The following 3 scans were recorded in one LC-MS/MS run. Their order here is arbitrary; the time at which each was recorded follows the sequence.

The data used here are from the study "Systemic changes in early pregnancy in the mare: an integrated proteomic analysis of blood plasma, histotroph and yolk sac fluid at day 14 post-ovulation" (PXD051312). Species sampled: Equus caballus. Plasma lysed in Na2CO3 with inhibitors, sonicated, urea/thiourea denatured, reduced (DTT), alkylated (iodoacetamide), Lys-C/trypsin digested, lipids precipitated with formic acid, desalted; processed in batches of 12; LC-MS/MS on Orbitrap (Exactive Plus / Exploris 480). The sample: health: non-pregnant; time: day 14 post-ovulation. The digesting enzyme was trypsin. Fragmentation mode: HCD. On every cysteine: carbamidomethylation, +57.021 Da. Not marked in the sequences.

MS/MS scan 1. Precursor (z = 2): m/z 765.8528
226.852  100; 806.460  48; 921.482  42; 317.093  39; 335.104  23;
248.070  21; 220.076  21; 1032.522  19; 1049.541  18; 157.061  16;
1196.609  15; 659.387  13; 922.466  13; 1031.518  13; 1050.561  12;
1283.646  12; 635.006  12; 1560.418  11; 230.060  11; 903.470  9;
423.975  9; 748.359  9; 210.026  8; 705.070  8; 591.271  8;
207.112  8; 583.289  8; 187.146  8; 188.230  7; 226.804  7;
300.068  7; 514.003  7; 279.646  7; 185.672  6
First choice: CSSFQN[Deamidated]FGERAVK
Certainty: 0.99
Alternatives: none
Assigned peaks: 659.387 (y6), 806.460 (y7 +F), 921.482 (y8 +N[Deamidated]), 1049.541 (y9 +Q), 1196.609 (y10 +F), 1283.646 (y11 +S), 248.070 (b2 +CS), 335.104 (b3 +S), 903.470 (y8-H2O), 1032.522 (y9-NH3), 230.060 (b2-H2O), 317.093 (b3-H2O), 220.076 (a2)
RT (min): 35.9

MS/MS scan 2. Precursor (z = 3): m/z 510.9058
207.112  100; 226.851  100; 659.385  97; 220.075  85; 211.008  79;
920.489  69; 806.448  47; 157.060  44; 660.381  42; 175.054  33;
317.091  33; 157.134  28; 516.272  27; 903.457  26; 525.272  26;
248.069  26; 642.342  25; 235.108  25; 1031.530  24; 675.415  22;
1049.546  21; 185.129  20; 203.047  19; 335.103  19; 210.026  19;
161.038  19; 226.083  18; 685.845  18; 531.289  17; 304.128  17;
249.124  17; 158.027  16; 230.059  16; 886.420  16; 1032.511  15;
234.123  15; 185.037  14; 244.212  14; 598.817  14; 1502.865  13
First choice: CSSFQ[Deamidated]NFGERAVK
Certainty: 0.85
Alternatives: CSSFQN[Deamidated]FGERAVK (0.10)
Assigned peaks for the leading candidate: 659.385 (y6), 806.448 (y7 +F), 920.489 (y8 +N), 1049.546 (y9 +Q[Deamidated]), 525.272 (y9++), 598.817 (y10++ +F), 685.845 (y12++ +SS), 248.069 (b2 +CS), 335.103 (b3 +S), 903.457 (y8-NH3), 1031.530 (y9-H2O), 1032.511 (y9-NH3), 516.272 (y9-H2O++), 230.059 (b2-H2O), 317.091 (b3-H2O), 220.075 (a2), 207.112 (internal SF-CO), 235.108 (internal SF)
RT (min): 34.9

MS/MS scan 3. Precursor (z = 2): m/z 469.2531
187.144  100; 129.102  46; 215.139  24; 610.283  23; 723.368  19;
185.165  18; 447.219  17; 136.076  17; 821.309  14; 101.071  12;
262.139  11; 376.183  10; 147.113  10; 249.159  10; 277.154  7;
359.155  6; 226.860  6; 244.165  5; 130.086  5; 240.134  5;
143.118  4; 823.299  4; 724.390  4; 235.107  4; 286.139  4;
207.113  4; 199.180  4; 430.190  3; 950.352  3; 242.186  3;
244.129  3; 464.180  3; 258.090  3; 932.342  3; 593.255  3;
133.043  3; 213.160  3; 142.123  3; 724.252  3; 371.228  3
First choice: TLIYANN[Deamidated]K
Certainty: 0.98
Alternatives: none
Assigned peaks: 147.113 (y1 +K), 262.139 (y2 +N[Deamidated]), 376.183 (y3 +N), 447.219 (y4 +A), 610.283 (y5 +Y), 723.368 (y6 +I), 215.139 (b2 +TL), 129.102 (y1-H2O), 130.086 (y1-NH3), 244.129 (y2-H2O), 359.155 (y3-NH3), 430.190 (y4-NH3), 593.255 (y5-NH3), 187.144 (a2), 207.113 (internal YA-CO), 235.107 (internal YA), 249.159 (internal IY-CO), 277.154 (internal IY), 464.180 (internal YANN[Deamidated]), 136.076 (imm Y)
RT (min): 27.2